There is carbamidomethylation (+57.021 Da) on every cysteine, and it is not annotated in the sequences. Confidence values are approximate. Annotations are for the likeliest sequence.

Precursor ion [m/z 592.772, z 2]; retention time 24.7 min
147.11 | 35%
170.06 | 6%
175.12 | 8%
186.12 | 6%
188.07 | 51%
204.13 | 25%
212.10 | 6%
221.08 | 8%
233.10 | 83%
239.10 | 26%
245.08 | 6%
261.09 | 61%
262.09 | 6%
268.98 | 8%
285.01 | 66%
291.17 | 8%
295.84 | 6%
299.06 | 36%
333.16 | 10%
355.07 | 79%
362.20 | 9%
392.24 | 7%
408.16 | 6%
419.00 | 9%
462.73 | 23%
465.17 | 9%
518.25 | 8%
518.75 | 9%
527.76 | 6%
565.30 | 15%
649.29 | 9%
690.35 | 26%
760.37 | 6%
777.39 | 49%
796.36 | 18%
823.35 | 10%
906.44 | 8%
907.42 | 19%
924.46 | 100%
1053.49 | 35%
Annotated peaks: 147.11 y1 +K | 204.13 y2 +G | 291.17 y3 +S | 362.20 y4 +A | 690.35 y7 +GRD | 777.39 y8 +S | 924.46 y9 +F | 462.73 y9²⁺ | 1053.49 y10 +E | 261.09 b2 +ME | 408.16 b3 +F | 186.12 y2-H2O | 760.37 y8-NH3 | 906.44 y9-H2O | 907.42 y9-NH3 | 518.25 y10-H2O²⁺ | 233.10 a2 | 518.75 y10-H2O²⁺ isotope
Hits:
1. MEFSGRDASGK	99%
Formula: C48H77N15O18S; Monoisotopic mass: 1183.5292 Da; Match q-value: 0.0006; Specificity: one end was not made by the enzyme; Order not shown by the fragments: G5-D7

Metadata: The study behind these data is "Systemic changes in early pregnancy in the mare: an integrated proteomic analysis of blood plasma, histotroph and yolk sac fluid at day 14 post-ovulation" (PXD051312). The sample analysed here came from Equus caballus. Proteolytic enzyme: trypsin. Fragmentation method: HCD.